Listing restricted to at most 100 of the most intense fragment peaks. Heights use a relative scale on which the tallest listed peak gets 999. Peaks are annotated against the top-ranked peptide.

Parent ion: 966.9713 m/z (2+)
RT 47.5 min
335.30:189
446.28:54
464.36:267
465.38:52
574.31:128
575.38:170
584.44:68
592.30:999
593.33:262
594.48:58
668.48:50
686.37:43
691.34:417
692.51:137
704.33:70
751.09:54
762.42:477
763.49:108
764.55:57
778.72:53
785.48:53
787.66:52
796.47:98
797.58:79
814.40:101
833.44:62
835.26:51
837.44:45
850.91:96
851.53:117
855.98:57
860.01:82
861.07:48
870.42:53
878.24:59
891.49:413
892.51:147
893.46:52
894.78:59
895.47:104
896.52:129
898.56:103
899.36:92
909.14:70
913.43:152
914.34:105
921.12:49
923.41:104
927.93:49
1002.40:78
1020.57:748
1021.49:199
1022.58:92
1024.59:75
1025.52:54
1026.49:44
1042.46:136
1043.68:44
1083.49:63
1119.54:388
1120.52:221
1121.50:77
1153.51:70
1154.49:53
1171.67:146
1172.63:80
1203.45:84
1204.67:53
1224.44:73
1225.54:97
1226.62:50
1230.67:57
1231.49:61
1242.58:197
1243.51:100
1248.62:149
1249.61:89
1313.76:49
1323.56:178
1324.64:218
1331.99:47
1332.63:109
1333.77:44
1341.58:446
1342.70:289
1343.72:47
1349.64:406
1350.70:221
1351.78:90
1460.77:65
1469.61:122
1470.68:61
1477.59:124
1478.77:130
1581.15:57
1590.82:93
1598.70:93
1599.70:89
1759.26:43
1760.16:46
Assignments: 592.30 (y4+) | 1020.57 (y8+) | 762.42 (y6+) | 1341.58 (b12+) | 691.34 (y5+) | 891.49 (y7+) | 1349.64 (y11+) | 1119.54 (y9+) | 1342.70 (b12+ isotope) | 464.36 (y3+) | 593.33 (y4+ isotope) | 1350.70 (y11+ isotope) | 1120.52 (y9+ isotope) | 1324.64 (b12-NH3+) | 1021.49 (y8+ isotope) | 1242.58 (b11+) | 335.30 (y2+) | 913.43 (b8+) | 1248.62 (y10+) | 892.51 (y7+ isotope) | 1171.67 (b10+) | 692.51 (y5+ isotope) | 1042.46 (b9+) | 1478.77 (y12+ isotope) | 896.52 (b8-NH3+) | 574.31 (y4-H2O+) | 1477.59 (y12+) | 1332.63 (y11-NH3+) | 763.49 (y6+ isotope) | 914.34 (b8+ isotope) | 895.47 (b8-H2O+) | 814.40 (b7+) | 1243.51 (b11+ isotope) | 796.47 (b7-H2O+) | 850.91 (y14-H2O++) | 1590.82 (y13+) | 1598.70 (b14+) | 1599.70 (b14+ isotope) | 1249.61 (y10+ isotope) | 860.01 (y14++) | 1172.63 (b10+ isotope) | 1002.40 (y8-H2O+) | 1024.59 (b9-H2O+) | 584.44 (b5+) | 1460.77 (y12-NH3+) | 1231.49 (y10-NH3+) | 1230.67 (y10-H2O+) | 446.28 (y3-H2O+) | 465.38 (y3+ isotope) | 668.48 (b6-NH3+) | 1313.76 (a12+) | 1333.77 (y11-NH3+ isotope)
Sequences that fit:
1. LTQLQTEVEEAVQEC[Carbamidomethyl]R - confident
Molecular formula: C79H133N23O31S; Cleavages seen: 13 of 15; Protein match: Myosin-6 (Myh6, Q02566); Residues: 1736-1751; Organism: Mus musculus; Precursor neutral mass: 1931.928 Da; Termini: one end was not made by the enzyme; Order taken from the database: L1-T2, C15-R16

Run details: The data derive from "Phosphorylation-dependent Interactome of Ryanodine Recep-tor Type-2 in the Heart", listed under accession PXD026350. The biological source of the sample is Mus musculus. Sample conditions: material: heart ventricle lysate; treatment: IgG isotype control antibody. Proteolysis was carried out with trypsin. Acquisition: CID on LTQ Orbitrap Discovery. Low-resolution MS/MS; allow 0.5 m/z on fragment masses.